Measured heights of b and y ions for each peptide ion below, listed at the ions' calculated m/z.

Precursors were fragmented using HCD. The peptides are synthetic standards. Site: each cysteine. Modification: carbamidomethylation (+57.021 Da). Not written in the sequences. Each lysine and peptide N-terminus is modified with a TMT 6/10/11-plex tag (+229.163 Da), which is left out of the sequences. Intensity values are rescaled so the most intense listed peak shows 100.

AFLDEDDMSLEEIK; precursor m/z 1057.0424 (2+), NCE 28
301.207	53	b1
376.276	100	y1
448.276	40	b2
489.360	47	y2
561.360	31	b3
618.402	34	y3
676.387	82	b4
747.445	18	y4
805.429	14	b5
860.529	10	y5
920.456	33	b6
947.561	14	y6
1035.483	46	b7
1078.602	36	y7
1166.524	8	b8
1193.629	18	y8
1253.556	6	b9
1308.655	6	y9
1366.640	4	b10
1437.698	14	y10
1495.682	4	b11
1552.725	5	y11
1624.725	3	b12
1665.809	1	y12
1737.809	2	b13
1812.877	1	y13

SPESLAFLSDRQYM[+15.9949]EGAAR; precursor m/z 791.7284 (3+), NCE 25
175.119	25	y1
246.156	2	y2
317.202	45	b1
374.215	40	y4
503.257	3	y5
543.298	10	b3
549.261	100	y9^2+
606.775	2	y10^2+
630.330	4	b4
650.293	4	y6
716.885	14	b11^2+
743.414	7	b5
780.915	6	b12^2+
813.356	2	y7
814.451	12	b6
815.886	2	y14^2+
862.446	6	b13^2+
915.944	10	y16^2+
935.964	6	b14^2+
941.415	5	y8
961.519	11	b7
1000.485	31	b15^2+
1028.991	44	y18^2+
1064.515	9	b17^2+
1074.603	4	b8
1100.033	23	b18^2+
1276.662	27	b10

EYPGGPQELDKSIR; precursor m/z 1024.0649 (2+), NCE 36
175.119	29	y1
288.203	8	y2
359.213	100	b1
375.235	7	y3
522.276	79	b2
657.883	4	y9^2+
686.393	7	y10^2+
714.904	5	y11^2+
732.493	79	y4
733.372	12	b5
763.430	42	y12^2+
844.962	27	y13^2+
847.520	8	y5
880.467	7	b12^2+
937.009	9	b13^2+
1089.646	5	y7
1217.705	4	y8
1314.758	11	y9
1315.637	29	b10
1371.779	10	y10
1428.801	10	y11
1525.854	65	y12
1688.917	14	y13
1759.927	4	b12
1873.011	6	b13

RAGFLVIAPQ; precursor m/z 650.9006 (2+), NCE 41
147.076	39	y1
244.129	100	y2
315.166	8	y3
386.271	6	b1
387.745	30	b5^2+
437.279	46	b6^2+
457.308	1	b2
493.821	18	b7^2+
514.330	1	b3
529.340	5	b8^2+
661.398	11	b4
774.482	42	b5
873.551	56	b6
986.635	21	b7
1057.672	9	b8